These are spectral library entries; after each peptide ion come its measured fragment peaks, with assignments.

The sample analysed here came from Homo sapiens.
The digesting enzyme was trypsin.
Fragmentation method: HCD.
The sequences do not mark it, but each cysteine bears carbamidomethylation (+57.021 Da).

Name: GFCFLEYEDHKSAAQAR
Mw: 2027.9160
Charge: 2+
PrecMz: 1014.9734
msms:
  - [101.072, 15, "immonium Q"]
  - [110.072, 26, "immonium H"]
  - [120.081, 37, "immonium F"]
  - [129.102, 29]
  - [130.065, 10]
  - [133.043, 61, "immonium C(cam)"]
  - [136.076, 54, "immonium Y"]
  - [137.117, 14]
  - [138.055, 42]
  - [147.113, 10]
  - [155.127, 11]
  - [168.066, 11]
  - [171.078, 10]
  - [175.119, 35, "y1+"]
  - [177.102, 10, "a2+"]
  - [185.127, 14]
  - [201.123, 26]
  - [204.087, 13]
  - [228.134, 8]
  - [246.157, 8, "y2+"]
  - [261.159, 10, "internal FL"]
  - [274.117, 10]
  - [308.108, 13, "internal FC"]
  - [365.128, 48, "b3+"]
  - [394.995, 8]
  - [421.189, 32, "internal CFL"]
  - [445.253, 8, "y4+"]
  - [603.318, 34, "y6+"]
  - [731.426, 33, "y7+"]
  - [868.475, 100, "y8+"]
  - [870.473, 11]
  - [983.503, 48, "y9+"]
  - [1046.532, 10]
  - [1096.494, 9]
  - [1112.541, 13, "y10+"]
  - [1113.528, 12]
  - [1275.620, 30, "y11+"]
  - [1278.607, 9]
  - [1517.722, 13, "y13+"]
  - [1885.062, 8]
ID confidence: 99%

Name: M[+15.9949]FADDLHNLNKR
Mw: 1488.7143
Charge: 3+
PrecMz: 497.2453
msms:
  - [110.072, 49, "immonium H"]
  - [120.081, 16, "immonium F"]
  - [129.055, 11]
  - [129.102, 26]
  - [175.087, 9]
  - [175.119, 40, "y1+"]
  - [203.118, 33]
  - [229.097, 24]
  - [251.150, 17, "internal LH"]
  - [267.116, 48, "a2+"]
  - [295.111, 15, "b2+"]
  - [302.098, 11, "internal ADD"]
  - [366.145, 7, "b3+"]
  - [382.709, 10, "y6-NH3++"]
  - [391.224, 63, "y6++"]
  - [391.678, 8]
  - [417.256, 20, "y3+"]
  - [439.257, 8, "y7-NH3++"]
  - [447.767, 66, "y7++"]
  - [448.700, 11]
  - [451.562, 12]
  - [459.152, 12]
  - [470.239, 11]
  - [475.912, 87, "parent-CH4SO+++"]
  - [491.906, 8]
  - [505.282, 29, "y8++"]
  - [530.340, 30, "y4+"]
  - [532.204, 25, "b5-CH4SO+"]
  - [554.286, 7, "y9-NH3++"]
  - [562.794, 49, "y9++"]
  - [589.802, 9, "y10-NH3++"]
  - [598.312, 86, "y10++"]
  - [627.360, 19, "y5-NH3+"]
  - [644.383, 100, "y5+"]
  - [645.287, 19, "b6-CH4SO+"]
  - [668.324, 10]
  - [671.847, 24, "y11++"]
  - [676.838, 40]
  - [718.409, 27]
  - [781.441, 29, "y6+"]
ID confidence: 99%